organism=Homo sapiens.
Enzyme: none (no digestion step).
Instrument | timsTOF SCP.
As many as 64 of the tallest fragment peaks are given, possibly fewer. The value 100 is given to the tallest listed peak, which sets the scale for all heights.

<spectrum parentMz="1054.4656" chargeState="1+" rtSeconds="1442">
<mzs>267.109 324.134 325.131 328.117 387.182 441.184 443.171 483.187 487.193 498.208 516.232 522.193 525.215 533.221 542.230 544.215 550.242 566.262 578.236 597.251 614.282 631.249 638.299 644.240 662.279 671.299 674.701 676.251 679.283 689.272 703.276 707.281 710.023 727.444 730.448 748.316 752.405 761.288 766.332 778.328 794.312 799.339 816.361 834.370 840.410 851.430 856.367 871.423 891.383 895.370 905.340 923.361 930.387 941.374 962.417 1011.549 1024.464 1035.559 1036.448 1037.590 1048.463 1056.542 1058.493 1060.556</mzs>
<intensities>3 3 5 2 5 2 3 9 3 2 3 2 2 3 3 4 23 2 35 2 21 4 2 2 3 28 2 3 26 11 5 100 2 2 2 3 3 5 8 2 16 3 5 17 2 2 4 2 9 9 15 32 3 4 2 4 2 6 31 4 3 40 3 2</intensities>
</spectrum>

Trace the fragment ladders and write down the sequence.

Precursor m/z = 1054.4656, charge = 1+, neutral mass = 1053.458 Da.

Here is the y series, read from the C-terminus and starting from water plus a proton (19.018):
y? 614.282: +595.264 = an unread stretch
y? 671.299: +57.017 = G
y? 834.370: +163.071 = Y
y? 891.383: +57.013 = G
From the last y ion up to MH+: 163.08 = Y

b ions: N-terminus first, starting mass one proton (1.007):
b? 441.184: +440.177 = an unread stretch
b? 578.236: +137.052 = H
b? 707.281: +129.045 = E
b? 794.312: +87.031 = S
b? 923.361: +129.049 = E
From: last b ion; to: whole peptide (MH+ - H2O); difference: 113.09 = L/I

We match the spectrum to YGYGHESEL, calculated mass 1053.440 Da. The masses do not tell L from I, so that choice is not read from the ladders.

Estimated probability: 99%
Matched peaks: 707.281: b6; 578.236: b5; 923.361: b8; 1036.448: parent-H2O; 671.299: y6; 679.283: a6; 550.242: a5; 614.282: y5; 834.370: y7; 794.312: b7; 905.340: b8-H2O; 689.272: b6-H2O; 895.370: a8; 891.383: y8; 483.187: internal HESE; 816.361: y7-H2O; 267.109: internal HE; 324.134: internal GHE; 487.193: internal YGHE; 441.184: b4